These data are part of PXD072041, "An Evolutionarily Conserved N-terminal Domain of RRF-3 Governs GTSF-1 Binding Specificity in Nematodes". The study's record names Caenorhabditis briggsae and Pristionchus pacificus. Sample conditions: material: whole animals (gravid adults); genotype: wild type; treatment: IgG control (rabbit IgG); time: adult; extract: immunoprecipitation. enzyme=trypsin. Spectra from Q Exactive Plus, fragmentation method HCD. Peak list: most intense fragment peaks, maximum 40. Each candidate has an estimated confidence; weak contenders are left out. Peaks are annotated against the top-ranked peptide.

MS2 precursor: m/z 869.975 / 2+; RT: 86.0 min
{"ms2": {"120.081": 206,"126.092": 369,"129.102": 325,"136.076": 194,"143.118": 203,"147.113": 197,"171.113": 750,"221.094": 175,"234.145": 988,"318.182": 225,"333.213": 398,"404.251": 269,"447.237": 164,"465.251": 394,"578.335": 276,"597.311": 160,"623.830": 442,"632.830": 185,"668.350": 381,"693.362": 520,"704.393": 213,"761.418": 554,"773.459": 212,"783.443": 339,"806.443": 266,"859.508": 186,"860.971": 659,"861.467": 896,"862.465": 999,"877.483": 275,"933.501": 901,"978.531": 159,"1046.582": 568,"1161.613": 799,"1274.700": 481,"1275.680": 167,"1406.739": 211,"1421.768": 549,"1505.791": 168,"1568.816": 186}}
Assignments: 120.081 is immonium F, 129.102 is y1-H2O, 143.118 is a1, 147.113 is y1, 171.113 is b1, 234.145 is y2, 318.182 is b2, 333.213 is y3, 404.251 is y4, 447.237 is b3-H2O, 465.251 is b3, 578.335 is b4, 597.311 is b11++, 623.830 is b12-H2O++, 632.830 is b12++, 668.350 is b13++, 693.362 is b5, 704.393 is y8, 761.418 is y9, 806.443 is b6, 860.971 is precursor-H2O++, 861.467 is precursor-NH3++, 862.465 is y10, 877.483 is b7, 933.501 is y11, 978.531 is b8, 1046.582 is y12, 1161.613 is y13, 1274.700 is y14, 1406.739 is b14, 1421.768 is y15, 1505.791 is b15
Candidates:
1. [Acetyl]-KFFLDLATGGTAAAVSK, 90%
PTMs: acetylation on the N-terminus; Chemical formula: C80H127N19O24; Bond coverage: 15 of 16; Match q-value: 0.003; Order not shown by the fragments: G10-T11